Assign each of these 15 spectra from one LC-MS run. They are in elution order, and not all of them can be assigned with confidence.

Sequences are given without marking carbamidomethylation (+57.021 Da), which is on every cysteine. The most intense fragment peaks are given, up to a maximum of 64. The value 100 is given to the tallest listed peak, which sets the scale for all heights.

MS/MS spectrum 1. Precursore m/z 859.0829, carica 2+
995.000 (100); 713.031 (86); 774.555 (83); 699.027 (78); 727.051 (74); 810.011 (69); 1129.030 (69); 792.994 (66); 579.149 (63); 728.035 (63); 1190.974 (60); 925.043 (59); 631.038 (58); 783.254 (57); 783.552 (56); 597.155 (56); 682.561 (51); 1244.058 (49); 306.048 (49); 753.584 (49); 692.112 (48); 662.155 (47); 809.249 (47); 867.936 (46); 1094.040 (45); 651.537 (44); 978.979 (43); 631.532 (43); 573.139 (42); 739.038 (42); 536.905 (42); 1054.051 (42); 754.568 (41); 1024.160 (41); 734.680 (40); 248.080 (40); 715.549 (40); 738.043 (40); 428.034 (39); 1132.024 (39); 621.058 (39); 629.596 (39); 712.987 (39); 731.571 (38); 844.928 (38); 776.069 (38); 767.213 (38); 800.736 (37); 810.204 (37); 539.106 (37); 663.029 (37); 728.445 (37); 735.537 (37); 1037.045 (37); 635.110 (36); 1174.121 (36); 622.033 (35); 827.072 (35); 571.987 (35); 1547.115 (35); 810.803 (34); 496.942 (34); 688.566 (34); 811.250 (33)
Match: not identified

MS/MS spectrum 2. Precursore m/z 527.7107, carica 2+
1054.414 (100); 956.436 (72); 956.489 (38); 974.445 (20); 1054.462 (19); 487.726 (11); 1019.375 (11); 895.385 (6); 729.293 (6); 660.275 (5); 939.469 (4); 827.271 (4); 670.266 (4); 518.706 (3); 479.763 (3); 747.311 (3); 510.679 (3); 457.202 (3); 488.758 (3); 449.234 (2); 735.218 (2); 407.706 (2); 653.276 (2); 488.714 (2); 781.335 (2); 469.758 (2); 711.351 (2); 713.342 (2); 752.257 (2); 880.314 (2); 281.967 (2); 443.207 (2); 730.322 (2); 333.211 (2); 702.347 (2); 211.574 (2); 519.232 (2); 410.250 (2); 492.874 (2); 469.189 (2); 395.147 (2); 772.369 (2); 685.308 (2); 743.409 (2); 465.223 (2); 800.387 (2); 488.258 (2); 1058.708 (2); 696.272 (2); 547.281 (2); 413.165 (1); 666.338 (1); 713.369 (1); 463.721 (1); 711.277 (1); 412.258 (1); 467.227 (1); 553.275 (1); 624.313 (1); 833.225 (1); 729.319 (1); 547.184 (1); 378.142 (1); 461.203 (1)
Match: ARS(ph)IY(ph)ER, favoured, 75% / ARS(ph)LY(ph)ER, outside chance, 15%
The I/L forms fit the peaks equally well.
Peak identities, assuming the first:
mz,ion
395.147,b3
410.250,b4-H3PO4
443.207,y6-H3PO4(2+)
518.706,prec-H2O(2+)
547.184,y3
653.276,b5-H3PO4
660.275,y4
729.293,y5-H3PO4
827.271,y5
880.314,b6
1054.414,prec

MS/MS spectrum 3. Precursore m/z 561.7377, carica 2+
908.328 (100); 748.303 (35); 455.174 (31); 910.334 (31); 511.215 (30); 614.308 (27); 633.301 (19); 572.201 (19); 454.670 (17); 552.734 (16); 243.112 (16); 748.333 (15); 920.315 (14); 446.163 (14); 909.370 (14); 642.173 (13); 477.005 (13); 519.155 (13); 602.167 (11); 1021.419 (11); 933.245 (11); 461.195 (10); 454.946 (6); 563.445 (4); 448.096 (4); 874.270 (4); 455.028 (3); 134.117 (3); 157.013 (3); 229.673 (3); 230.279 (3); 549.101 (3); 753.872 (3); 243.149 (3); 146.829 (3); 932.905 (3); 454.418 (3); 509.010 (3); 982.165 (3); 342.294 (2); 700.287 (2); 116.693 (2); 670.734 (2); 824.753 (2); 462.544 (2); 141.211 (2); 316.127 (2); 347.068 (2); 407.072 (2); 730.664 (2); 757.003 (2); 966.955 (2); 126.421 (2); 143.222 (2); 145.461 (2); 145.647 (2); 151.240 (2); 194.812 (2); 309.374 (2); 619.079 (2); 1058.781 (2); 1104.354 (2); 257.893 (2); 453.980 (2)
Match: unidentified

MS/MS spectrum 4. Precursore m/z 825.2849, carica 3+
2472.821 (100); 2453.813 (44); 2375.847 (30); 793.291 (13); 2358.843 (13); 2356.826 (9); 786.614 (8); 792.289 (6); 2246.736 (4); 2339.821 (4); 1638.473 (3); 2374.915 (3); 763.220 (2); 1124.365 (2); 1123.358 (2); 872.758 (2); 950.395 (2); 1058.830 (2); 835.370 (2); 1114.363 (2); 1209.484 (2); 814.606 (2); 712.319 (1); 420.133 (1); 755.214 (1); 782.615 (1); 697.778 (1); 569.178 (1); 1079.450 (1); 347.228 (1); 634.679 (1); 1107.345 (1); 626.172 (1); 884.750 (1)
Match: none found

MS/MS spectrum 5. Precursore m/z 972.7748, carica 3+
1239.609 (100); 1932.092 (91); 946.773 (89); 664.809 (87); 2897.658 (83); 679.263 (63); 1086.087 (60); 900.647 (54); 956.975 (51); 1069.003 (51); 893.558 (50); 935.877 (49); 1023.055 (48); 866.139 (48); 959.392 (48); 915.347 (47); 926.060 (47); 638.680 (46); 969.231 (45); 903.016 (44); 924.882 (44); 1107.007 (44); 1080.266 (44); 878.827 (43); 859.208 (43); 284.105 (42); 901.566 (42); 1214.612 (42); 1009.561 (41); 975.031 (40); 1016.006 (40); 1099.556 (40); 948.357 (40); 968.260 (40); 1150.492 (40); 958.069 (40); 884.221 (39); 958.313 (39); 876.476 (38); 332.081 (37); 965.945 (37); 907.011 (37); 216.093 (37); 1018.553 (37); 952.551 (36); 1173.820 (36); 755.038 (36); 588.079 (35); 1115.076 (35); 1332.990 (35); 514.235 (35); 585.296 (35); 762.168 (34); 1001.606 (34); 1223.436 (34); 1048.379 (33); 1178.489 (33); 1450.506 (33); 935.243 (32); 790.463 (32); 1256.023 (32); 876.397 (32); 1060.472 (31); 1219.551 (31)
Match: unassigned

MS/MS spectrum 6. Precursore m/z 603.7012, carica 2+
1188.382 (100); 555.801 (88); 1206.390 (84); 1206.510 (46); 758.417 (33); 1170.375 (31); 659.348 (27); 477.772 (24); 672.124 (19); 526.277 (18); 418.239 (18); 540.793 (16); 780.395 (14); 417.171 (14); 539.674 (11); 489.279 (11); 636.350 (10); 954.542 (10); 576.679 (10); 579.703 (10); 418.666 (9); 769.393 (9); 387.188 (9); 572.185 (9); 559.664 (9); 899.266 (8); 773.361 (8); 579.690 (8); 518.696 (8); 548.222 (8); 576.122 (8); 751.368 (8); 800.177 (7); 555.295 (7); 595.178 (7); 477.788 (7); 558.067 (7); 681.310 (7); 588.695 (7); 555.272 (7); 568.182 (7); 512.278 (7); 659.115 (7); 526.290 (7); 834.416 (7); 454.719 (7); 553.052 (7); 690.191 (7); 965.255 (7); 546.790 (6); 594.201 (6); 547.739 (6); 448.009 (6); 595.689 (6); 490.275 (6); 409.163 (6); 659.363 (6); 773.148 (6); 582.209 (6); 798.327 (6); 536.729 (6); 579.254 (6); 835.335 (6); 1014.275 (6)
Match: VDNES(ph)CCSR, uncertain, 50%
Peak identities:
mz,ion
582.209,y4
595.178,prec-NH3(2+)
1014.275,b8-H2O
1206.390,prec

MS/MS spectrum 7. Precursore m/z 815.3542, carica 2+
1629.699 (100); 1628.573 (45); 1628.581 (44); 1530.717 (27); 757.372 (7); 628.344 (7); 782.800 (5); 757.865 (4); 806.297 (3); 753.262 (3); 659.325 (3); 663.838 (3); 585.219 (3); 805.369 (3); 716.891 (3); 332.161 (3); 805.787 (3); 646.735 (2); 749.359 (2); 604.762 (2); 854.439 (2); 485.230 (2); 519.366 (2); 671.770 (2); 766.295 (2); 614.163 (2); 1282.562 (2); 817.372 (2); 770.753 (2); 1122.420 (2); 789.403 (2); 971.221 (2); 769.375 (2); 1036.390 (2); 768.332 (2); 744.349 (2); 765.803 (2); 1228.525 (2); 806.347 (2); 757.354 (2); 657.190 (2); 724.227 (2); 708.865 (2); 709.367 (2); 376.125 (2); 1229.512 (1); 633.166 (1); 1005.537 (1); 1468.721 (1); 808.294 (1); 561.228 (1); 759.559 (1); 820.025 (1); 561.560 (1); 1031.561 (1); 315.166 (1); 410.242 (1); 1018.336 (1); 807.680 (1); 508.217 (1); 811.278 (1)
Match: EVATRAT(ph)NDERCK, uncertain, 50%
Peak identities:
mz,ion
628.344,b6
806.347,prec-H2O(2+)
1229.512,y9
1629.699,prec

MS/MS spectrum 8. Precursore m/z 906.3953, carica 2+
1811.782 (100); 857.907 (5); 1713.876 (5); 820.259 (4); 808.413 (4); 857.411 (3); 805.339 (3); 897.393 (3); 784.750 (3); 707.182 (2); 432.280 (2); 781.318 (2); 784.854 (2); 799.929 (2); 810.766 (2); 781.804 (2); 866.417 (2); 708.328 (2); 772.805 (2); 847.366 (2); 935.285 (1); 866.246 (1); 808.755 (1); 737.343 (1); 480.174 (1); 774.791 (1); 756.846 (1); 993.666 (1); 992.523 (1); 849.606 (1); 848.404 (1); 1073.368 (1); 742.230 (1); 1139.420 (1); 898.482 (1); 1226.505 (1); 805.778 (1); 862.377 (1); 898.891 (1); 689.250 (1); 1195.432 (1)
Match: unassigned

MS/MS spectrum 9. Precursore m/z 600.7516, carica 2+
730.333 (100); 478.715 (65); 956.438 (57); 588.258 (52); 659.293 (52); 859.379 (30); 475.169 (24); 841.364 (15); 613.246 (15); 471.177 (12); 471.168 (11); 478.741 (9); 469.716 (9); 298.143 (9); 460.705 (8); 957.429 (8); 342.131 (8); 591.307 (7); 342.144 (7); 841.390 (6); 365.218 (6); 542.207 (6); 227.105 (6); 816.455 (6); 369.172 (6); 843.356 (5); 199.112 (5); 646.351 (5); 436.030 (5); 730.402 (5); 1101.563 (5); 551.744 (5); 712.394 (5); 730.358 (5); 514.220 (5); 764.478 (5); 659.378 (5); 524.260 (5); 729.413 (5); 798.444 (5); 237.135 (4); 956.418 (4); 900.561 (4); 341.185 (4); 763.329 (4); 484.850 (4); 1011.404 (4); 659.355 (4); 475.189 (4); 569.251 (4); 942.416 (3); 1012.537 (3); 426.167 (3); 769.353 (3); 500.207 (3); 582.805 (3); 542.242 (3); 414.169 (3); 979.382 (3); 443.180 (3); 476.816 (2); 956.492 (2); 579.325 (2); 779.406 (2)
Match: no peptide assigned

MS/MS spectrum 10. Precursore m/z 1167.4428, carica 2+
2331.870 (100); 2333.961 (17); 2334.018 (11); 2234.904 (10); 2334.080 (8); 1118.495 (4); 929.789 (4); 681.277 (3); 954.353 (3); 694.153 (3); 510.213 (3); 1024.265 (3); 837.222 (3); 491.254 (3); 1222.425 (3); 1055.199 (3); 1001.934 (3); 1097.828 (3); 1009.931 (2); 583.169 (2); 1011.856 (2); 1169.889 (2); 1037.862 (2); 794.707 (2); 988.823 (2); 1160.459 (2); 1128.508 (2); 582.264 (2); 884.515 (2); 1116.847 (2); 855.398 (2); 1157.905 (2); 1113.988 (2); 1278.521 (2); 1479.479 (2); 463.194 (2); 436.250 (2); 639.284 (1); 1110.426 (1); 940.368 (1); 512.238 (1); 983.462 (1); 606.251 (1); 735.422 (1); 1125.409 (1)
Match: no reliable match

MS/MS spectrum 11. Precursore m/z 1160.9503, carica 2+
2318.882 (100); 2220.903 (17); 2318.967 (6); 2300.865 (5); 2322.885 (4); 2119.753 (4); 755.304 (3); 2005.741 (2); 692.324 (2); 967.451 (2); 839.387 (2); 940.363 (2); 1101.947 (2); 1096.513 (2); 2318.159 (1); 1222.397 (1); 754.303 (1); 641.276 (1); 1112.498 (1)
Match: not identified

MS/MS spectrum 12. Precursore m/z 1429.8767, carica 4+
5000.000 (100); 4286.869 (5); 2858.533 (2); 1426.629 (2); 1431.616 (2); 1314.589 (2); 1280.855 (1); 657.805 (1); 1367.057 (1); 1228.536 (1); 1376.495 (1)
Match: unassigned

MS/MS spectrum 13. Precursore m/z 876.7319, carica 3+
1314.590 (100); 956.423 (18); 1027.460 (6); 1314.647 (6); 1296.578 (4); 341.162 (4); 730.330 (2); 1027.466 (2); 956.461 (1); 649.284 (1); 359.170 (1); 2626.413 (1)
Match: no reliable match

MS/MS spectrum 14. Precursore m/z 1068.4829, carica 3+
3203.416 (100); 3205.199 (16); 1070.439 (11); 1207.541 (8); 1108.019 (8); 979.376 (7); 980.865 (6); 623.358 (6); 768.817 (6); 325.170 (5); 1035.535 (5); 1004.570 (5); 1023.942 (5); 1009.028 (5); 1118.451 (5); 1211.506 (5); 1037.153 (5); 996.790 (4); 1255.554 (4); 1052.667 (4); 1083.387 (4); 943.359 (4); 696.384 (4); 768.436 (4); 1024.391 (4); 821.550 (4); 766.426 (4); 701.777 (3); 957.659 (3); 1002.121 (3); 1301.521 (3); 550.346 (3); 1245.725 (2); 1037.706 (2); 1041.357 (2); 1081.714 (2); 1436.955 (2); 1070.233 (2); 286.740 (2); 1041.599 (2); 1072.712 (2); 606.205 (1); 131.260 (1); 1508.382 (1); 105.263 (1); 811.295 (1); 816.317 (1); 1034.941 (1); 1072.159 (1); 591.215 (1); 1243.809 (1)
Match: not identified

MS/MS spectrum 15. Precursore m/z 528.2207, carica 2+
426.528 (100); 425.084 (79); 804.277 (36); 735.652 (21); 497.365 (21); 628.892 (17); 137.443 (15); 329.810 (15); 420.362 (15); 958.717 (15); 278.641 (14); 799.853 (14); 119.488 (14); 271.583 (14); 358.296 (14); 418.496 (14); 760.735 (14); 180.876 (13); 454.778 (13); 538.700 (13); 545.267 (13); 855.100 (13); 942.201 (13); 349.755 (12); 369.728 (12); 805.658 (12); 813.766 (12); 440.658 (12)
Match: no peptide assigned

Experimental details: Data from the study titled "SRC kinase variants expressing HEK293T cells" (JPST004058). Organism of origin: Homo sapiens. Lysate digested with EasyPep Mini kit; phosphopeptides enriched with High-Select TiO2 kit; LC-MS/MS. The proteins underwent trypsin digestion.